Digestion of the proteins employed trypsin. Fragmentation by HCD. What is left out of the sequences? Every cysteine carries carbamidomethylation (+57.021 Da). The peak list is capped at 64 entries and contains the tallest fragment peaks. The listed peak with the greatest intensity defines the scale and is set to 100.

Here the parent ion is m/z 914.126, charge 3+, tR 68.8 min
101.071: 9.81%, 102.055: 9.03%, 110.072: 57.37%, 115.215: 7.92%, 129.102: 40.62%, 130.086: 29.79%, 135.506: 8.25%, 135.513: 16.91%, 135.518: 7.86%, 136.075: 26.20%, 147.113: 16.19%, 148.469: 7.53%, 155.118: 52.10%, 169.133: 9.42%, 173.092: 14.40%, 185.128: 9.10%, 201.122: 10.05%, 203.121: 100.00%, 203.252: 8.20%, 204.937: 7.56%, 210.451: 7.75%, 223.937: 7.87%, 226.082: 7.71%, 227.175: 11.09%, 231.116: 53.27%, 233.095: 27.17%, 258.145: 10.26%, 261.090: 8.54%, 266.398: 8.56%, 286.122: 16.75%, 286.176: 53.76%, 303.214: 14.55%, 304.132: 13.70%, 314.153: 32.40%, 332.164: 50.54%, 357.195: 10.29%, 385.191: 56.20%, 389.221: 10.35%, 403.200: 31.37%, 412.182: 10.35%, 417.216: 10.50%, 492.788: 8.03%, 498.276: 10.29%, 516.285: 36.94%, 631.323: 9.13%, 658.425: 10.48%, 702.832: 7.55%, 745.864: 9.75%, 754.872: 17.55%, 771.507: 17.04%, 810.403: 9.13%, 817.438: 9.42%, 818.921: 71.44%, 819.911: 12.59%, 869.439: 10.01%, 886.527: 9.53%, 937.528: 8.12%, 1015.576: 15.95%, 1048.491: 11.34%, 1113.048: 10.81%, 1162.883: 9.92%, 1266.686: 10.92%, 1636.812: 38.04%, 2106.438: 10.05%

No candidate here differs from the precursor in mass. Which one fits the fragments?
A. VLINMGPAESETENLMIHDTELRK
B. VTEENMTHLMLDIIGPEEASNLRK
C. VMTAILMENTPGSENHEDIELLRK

C

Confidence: 0.99
What each peak is: 147.113 = y1+ | 303.214 = y2+ | 658.425 = y5+ | 771.507 = y6+ | 886.527 = y7+ | 1015.576 = y8+ | 1266.686 = y10+ | 1636.812 = y14+ | 818.921 = y14++ | 869.439 = y15++ | 1113.048 = y19++ | 231.116 = b2+ | 332.164 = b3+ | 403.200 = b4+ | 516.285 = b5+ | 129.102 = y1-H2O+ | 130.086 = y1-NH3+ | 810.403 = y14-NH3++ | 314.153 = b3-H2O+ | 385.191 = b4-H2O+ | 498.276 = b5-H2O+ | 203.121 = a2+ | 173.092 = int TA | 185.128 = int AI | 227.175 = int IL | 233.095 = int MT | 261.090 = int ME | 286.122 = int MTA-H2O | 286.176 = int TAI | 304.132 = int MTA | 417.216 = int MTAI | 102.055 = imm. E | 110.072 = imm. H